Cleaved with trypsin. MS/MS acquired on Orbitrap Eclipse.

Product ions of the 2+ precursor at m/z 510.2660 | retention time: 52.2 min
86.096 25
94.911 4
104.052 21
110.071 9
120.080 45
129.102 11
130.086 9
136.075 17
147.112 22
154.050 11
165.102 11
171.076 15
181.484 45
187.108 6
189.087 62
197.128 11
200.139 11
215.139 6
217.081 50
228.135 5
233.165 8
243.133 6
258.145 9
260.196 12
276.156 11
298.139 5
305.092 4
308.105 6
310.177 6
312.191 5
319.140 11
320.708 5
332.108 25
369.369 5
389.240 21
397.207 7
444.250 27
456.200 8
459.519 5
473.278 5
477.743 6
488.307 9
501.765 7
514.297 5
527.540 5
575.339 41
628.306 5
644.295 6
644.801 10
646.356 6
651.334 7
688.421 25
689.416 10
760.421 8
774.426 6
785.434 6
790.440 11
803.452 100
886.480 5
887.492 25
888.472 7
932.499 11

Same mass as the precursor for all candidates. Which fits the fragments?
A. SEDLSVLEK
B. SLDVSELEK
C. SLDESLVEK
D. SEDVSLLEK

It is A, SEDLSVLEK. Match counts for b and y ions: 10 for A, 4 for B, 5 for C and 8 for D.

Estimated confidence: 99%
Explained peaks: 86.096: immonium L/I | 129.102: y1-H2O | 130.086: y1-NH3 | 147.112: y1 | 187.108: internal SV | 189.087: a2 | 215.139: internal LE-CO | 217.081: b2 | 243.133: internal LE | 258.145: y2-H2O | 276.156: y2 | 332.108: b3 | 389.240: y3 | 488.307: y4 | 575.339: y5 | 688.421: y6 | 785.434: y7-H2O | 803.452: y7 | 932.499: y8